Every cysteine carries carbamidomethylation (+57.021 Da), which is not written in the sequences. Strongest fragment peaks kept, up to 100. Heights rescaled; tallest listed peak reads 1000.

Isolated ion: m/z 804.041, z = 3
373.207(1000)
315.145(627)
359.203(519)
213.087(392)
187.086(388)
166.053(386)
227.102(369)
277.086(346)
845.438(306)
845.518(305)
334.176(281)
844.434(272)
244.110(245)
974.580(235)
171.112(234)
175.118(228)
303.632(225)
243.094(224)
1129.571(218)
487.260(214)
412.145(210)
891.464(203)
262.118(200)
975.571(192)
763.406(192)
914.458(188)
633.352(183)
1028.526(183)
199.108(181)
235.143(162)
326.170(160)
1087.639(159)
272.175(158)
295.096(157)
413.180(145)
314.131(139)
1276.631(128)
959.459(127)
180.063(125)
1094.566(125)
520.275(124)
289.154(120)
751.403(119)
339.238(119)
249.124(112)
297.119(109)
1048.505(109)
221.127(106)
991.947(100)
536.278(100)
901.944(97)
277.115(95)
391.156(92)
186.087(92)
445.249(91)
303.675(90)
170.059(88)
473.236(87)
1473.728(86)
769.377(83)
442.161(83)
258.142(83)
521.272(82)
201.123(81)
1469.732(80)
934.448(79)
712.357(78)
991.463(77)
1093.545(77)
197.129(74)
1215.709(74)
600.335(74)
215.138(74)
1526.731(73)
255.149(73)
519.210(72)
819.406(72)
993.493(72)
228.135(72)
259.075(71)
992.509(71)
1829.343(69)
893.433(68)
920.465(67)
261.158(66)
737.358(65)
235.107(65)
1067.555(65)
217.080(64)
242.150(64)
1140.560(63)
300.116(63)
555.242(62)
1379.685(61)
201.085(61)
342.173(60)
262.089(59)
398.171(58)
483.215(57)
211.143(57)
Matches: {"AGWLDSELN[Deamidated]M[Oxidation]FTHQYLQPSR": "high"}
Modifications: deamidation on N9 and oxidation on M10
Formula: C107H156N28O34S
Share of listed intensity explained: 24%
Cleavages seen: 10 of 19
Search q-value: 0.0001
From protein: Mitofusin-2 (MFN2, O95140)
Precursor neutral mass: 2409.101 Da
Stretches of unproven order: A1-W3, D5-M10, Y15-L16, P18-S19
Fragment ions:
  175.12 y1
  359.20 y3
  487.26 y4
  763.41 y6
  891.46 y7
  1028.53 y8
  1129.57 y9
  1276.63 y10
  991.95 y16²⁺
  315.15 b3
  342.17 y3-NH3
  373.21 y6-H2O²⁺

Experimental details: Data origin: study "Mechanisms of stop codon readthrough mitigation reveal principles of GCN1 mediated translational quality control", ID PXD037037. Species in the dataset: Caenorhabditis elegans and Homo sapiens. Digestion protease: trypsin. Recorded with HCD fragmentation (instrument: Q Exactive HF).